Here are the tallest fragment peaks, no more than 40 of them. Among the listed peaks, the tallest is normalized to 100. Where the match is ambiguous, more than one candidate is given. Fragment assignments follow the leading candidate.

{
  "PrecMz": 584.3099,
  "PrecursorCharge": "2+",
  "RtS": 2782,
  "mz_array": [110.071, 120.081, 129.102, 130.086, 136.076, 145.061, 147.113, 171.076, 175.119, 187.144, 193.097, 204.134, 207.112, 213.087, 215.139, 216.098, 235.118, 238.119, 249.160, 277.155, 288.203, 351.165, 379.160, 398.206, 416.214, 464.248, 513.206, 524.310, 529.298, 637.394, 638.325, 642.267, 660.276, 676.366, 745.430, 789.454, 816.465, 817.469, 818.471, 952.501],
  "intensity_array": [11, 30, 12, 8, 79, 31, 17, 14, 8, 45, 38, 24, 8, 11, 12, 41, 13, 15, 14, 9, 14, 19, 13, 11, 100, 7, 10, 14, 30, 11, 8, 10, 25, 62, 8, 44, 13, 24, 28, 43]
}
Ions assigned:
120.081 Imm-F
129.102 y(1)-H2O+
130.086 y(1)-NH3+
136.076 Imm-Y
145.061 b(2)+
147.113 y(1)+
204.134 y(2)+
213.087 PD internal
216.098 b(3)+
249.160 YL-CO internal
277.155 YL internal
351.165 a(4)+
379.160 b(4)+
398.206 y(4)-H2O+
416.214 y(4)+
529.298 y(5)+
676.366 y(6)+
789.454 y(7)+
Candidate: SGAYLFLPDGK
Probability: 0.90
Mods: none
Chemical formula: C55H82N12O16
Error: +6.9 ppm
Matched intensity: 59%
Precursor neutral mass: 1166.605 Da
Order not fixed by the main ion series: S1-G2, P8-D9
Likely interfering peptide: HPYDFPDGNALTYIK, charge 3, m/z 584.28; its peaks: b(2)+ 235.118, b(4)+ 513.206, y(4)+ 524.310, y(5)+ 637.394, b(5)+ 660.276

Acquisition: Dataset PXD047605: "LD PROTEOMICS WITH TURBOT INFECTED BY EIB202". The sample derives from Scophthalmus maximus. Sample conditions: material: liver lipid droplets; time: 48 hours post-injection; treatment: PBS injection (control). The protease here was trypsin. The peptide ions were fragmented by HCD; the mass spectrometer was Q Exactive HF.